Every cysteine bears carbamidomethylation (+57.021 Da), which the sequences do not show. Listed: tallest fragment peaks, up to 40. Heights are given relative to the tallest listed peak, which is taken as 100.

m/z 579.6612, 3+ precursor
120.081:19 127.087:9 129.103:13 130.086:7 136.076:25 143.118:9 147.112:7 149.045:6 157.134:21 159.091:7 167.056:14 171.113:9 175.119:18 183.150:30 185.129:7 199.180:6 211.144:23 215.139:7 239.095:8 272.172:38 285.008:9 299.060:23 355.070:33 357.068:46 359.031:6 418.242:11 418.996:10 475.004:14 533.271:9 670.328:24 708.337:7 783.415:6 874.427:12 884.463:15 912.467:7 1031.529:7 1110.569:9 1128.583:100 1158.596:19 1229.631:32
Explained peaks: 175.119 (y1), 418.242 (y4), 533.271 (y5), 670.328 (y6), 783.415 (y7), 884.463 (y8), 1031.529 (y9), 1128.583 (y10), 1229.631 (y11), 185.129 (b2), 1110.569 (y10-H2O), 157.134 (a2), 183.150 (internal LP-CO), 211.144 (internal LP), 215.139 (internal LT), 120.081 (imm. F)
Sequences that fit: {"ALPLLTPFTLHDGSVR": "99%"}
PTMs: none | Elemental formula: C80H129N21O22 | Precursor error: -0.2 ppm | Cleavages seen: 10 of 15 | Residues whose order the peaks leave open: A1-L2, P3-L5, G13-V15

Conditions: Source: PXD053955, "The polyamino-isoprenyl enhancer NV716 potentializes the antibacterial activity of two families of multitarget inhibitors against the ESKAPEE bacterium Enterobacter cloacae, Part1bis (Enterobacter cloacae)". The sample was taken from Enterobacter cloacae. Recorded for this sample: strain: ATCC 23355; material: cell lysate; extract: streptavidin enrichment of click-labelled proteins. The proteins were cleaved with trypsin. Tandem mass spectra were obtained on Q Exactive Plus. Charge deconvolution was applied to those fragments whose charge was readable.